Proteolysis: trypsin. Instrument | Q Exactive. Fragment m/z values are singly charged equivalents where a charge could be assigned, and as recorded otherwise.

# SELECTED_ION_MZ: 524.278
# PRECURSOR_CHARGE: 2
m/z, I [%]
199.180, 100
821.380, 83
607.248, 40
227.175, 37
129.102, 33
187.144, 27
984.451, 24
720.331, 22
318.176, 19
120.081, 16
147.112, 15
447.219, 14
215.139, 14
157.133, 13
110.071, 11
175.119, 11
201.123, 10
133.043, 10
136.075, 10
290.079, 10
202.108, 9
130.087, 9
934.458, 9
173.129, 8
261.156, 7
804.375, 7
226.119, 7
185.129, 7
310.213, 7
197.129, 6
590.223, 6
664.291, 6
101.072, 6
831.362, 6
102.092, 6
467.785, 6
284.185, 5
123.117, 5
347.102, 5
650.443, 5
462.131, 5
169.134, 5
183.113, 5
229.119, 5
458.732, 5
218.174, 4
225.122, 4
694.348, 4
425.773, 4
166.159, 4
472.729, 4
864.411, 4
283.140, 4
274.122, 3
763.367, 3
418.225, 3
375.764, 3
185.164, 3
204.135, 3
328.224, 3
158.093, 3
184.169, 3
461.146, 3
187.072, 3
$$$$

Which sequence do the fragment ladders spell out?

Converting the precursor at m/z 524.278 (2+) to neutral mass gives 1046.541 Da.

The y series goes from the C-terminus, and its starting value is water plus a proton (19.018):
y1 147.112: +128.094 = K
y2 261.156: +114.044 = N
y3 318.176: +57.020 = G
y4 447.219: +129.043 = E
y5 607.248: +160.029 = C(+57.02)
y6 720.331: +113.083 = L/I
y7 821.380: +101.049 = T
y8 934.458: +113.078 = L/I
Gap from the last y ion to MH+: 113.09 = L/I

b series | from N-terminus | start H+ (1.007):
b2 227.175: +226.168 = maybe L/I + L/I
b3 328.224: +101.049 = T

Peptide matched to the spectrum: LLTLC[+57.0215]EGNK, computed mass 1046.543 Da. The ladders do not distinguish L from I.

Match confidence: secure
Peaks accounted for: 199.180 a2, 821.380 y7, 607.248 y5, 227.175 b2, 129.102 y1-H2O, 187.144 LT-CO internal, 720.331 y6, 318.176 y3, 147.112 y1, 447.219 y4, 215.139 LT internal, 133.043 imm. C(cam), 290.079 C[+57.0215]E internal, 130.087 y1-NH3, 934.458 y8, 261.156 y2, 310.213 b3-H2O, 197.129 LT-H2O internal, 590.223 y5-NH3, 347.102 C[+57.0215]EG internal, 458.732 y8-H2O++, 274.122 LC[+57.0215] internal, 328.224 b3, 461.146 C[+57.0215]EGN internal, 187.072 EG internal